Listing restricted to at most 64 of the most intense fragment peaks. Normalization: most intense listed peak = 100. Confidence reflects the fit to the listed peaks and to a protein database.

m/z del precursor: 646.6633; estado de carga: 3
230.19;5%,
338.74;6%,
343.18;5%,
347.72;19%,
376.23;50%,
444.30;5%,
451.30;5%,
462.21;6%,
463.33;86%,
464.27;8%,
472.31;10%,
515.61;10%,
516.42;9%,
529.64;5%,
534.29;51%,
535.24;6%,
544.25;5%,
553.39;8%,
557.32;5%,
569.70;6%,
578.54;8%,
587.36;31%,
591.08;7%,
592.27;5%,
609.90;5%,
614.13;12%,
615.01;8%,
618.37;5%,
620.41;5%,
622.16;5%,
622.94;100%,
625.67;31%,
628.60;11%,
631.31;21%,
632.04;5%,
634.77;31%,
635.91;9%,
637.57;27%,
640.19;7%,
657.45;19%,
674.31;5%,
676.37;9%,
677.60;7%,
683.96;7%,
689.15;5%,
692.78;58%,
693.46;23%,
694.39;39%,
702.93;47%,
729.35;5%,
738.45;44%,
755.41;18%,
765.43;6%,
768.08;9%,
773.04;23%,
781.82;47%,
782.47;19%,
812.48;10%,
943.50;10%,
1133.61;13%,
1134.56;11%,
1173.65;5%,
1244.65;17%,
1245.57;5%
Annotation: 376.23 = y1 +K(+229.16) | 463.33 = y2 +S | 534.29 = y3 +A | 694.39 = y4 +C(+57.02) | 347.72 = y4^2+ | 765.43 = y5 +A | 343.18 = b1 +(+229.16)-L | 755.41 = b5 | 812.48 = b6 +G | 943.50 = b7 +M | 472.31 = b7^2+ | 1173.65 = b9 +DD | 587.36 = b9^2+ | 1244.65 = b10 +A | 622.94 = b10^2+ | 702.93 = b11^2+ +C(+57.02) | 738.45 = b12^2+ +A | 781.82 = b13^2+ +S | 676.37 = y4-H2O | 578.54 = b9-H2O^2+ | 729.35 = b12-H2O^2+ | 773.04 = b13-H2O^2+ | 464.27 = y2 isotope | 535.24 = y3 isotope | 1245.57 = b10 isotope
Top hit: (+229.16)-LQGNIGMDDAC(+57.02)ASK(+229.16), almost certain
PTMs: a TMT 6/10/11-plex tag on the N-terminus, carbamidomethylation on C11 and a TMT 6/10/11-plex tag on K14
Molecular formula: C74[13C]8H138N20[15N]2O27S2
Bond coverage: 9 of 13
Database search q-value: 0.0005
Observed mass: 1936.968 Da
Order taken from the database: Q2-I5

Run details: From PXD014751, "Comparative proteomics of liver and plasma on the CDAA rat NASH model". Sample species: Rattus norvegicus. Sample conditions: strain: Han Wistar (RjHan:WI); time: 12 weeks on diet; diet: CDAA and CSAA animals mixed in one TMT plex. Digest: trypsin. Fragmentation by CID; spectra measured on Orbitrap Fusion Lumos. Fragment masses are of low resolution, good to about 0.5 m/z.